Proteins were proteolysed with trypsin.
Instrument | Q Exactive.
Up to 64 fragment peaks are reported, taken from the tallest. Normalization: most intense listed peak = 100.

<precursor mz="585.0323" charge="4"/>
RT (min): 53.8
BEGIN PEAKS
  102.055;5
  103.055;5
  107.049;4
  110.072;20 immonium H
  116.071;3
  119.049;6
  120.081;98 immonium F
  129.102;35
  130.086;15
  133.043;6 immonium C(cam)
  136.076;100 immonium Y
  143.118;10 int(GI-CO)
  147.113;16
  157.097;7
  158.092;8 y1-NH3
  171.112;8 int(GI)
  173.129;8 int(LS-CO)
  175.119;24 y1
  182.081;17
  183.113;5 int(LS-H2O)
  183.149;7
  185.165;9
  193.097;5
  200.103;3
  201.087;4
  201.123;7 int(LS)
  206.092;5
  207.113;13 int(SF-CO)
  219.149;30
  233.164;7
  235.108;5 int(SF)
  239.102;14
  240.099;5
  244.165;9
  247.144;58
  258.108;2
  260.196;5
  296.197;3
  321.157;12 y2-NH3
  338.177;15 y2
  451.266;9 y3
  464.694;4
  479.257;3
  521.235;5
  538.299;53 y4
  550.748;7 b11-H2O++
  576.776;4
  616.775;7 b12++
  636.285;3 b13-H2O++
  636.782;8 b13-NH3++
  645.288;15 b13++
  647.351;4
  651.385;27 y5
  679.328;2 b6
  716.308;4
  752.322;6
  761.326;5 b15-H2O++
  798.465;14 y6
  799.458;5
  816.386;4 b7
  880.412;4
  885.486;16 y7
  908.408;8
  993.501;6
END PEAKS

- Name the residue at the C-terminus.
  Arginine (R)

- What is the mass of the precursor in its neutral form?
  2336.100 Da, found by subtracting 1.00728 from the m/z and multiplying the difference by 4.

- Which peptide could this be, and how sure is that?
  KGYGIC[+57.0215]HGTSGNGYSFLSLYR (confidence 0.99)